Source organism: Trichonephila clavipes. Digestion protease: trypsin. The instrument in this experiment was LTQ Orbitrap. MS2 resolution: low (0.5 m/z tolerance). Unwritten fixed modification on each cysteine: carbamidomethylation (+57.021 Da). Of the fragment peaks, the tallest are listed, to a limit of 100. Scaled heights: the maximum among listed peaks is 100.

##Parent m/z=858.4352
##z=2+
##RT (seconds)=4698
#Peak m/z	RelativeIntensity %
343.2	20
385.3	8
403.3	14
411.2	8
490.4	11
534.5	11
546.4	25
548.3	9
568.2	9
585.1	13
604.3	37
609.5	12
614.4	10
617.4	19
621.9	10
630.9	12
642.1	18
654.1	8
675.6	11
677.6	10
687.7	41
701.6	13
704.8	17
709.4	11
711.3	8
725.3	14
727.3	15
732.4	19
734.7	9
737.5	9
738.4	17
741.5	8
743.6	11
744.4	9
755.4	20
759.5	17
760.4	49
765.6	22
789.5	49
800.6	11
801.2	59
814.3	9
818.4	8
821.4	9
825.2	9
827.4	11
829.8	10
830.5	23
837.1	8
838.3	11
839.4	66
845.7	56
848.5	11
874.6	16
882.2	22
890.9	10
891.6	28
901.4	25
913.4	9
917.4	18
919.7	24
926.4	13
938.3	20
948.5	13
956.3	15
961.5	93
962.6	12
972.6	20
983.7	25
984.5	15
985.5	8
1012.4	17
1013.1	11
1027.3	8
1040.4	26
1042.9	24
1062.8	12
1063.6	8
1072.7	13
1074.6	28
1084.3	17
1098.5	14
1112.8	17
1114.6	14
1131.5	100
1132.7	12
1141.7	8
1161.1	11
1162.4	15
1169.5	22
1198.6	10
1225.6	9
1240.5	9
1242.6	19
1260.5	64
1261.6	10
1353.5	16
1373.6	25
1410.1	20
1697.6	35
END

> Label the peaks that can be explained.
y3	403.3
y6	760.4
y7	874.6
y8	961.5
y9	1074.6
y10	1131.5
y11	1260.5
y11^2	630.9
y12	1373.6
y12^2	687.7
y14^2	801.2
b3	343.2
b5	585.1
b6	642.1
b7	755.4
b9	956.3
y3-18	385.3
y10-17	1114.6
y11-18	1242.6
b5-17	568.2
b7-17	738.4
a6	614.4
y8 isotope	962.6
y10 isotope	1132.7
y11 isotope	1261.6

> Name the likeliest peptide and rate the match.
DNIIEGISNPEMQKK
Confidence: confident

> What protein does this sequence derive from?
Spider silk-constituting element SpiCE-NMa1 (SpiCE-NMa1, A0A8X6WFD3), residues 72 to 86.

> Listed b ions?
b3, b5, b6, b7 and b9.